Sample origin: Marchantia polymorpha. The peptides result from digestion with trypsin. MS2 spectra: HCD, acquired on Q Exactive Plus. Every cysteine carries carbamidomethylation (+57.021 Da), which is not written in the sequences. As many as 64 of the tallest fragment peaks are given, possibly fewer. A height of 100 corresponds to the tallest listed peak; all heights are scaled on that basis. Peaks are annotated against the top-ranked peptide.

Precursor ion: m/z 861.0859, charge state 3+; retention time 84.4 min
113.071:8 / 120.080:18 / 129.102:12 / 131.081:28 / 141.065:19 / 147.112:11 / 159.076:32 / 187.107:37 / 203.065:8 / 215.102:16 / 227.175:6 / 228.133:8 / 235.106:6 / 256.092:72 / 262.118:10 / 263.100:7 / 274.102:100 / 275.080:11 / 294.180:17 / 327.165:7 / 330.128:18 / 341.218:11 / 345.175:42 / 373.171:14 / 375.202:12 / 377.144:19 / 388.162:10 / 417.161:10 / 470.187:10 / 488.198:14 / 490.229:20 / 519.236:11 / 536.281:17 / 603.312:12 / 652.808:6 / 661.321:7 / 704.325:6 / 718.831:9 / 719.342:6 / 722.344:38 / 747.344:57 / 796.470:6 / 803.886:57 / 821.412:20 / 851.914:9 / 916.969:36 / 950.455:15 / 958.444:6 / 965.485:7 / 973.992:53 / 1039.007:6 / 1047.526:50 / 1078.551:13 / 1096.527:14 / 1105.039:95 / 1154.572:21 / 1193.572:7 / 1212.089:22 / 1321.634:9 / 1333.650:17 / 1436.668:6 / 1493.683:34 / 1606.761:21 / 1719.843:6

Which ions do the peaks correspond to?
{"y1+": 147.112, "y2+": 294.180, "y4+": 536.281, "y6+": 722.344, "y7+": 821.412, "y8+": 950.455, "y9+": 1078.551, "y10+": 1193.572, "y11+": 1321.634, "y11++": 661.321, "y12+": 1436.668, "y12++": 718.831, "y13+": 1493.683, "y13++": 747.344, "y14+": 1606.761, "y14++": 803.886, "y15+": 1719.843, "y16++": 916.969, "y17++": 973.992, "y18++": 1047.526, "y19++": 1105.039, "y20++": 1154.572, "y21++": 1212.089, "b2+": 159.076, "b3+": 274.102, "b4+": 373.171, "b5+": 488.198, "y1-H2O+": 129.102, "y11-NH3++": 652.808, "y15-NH3++": 851.914, "y17-NH3++": 965.485, "y18-NH3++": 1039.007, "y19-NH3++": 1096.527, "b2-H2O+": 141.065, "b3-H2O+": 256.092, "b5-H2O+": 470.187, "b9-NH3+": 958.444, "a2+": 131.081, "a4+": 345.175, "int. DV-CO": 187.107, "int. SD": 203.065, "int. DV": 215.102, "int. LL": 227.175, "int. NL": 228.133, "int. DF-CO": 235.106, "int. FN": 262.118, "int. DF": 263.100, "int. DVD": 330.128, "int. NLL": 341.218, "int. FNL": 375.202, "int. DFN": 377.144, "int. SDVD": 417.161, "int. DFNL": 490.229, "imm(F)": 120.080}

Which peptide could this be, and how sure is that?
ASDVDFNLLLGDQDKEVGENQFK
ID confidence: firm

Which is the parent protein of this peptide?
Exocyst complex component SEC5 (Mp_4g01630, A0AAF6B586), residues 486 to 508; the same sequence is also encoded elsewhere (other genes: 1).

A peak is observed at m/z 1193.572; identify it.
The ion at m/z 1193.572 is y10+, corresponding to the last 10 residues (DKEVGENQFK), charge 1+.

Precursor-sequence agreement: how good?
Since the calculated m/z is 861.0854, the error works out to +0.6 ppm.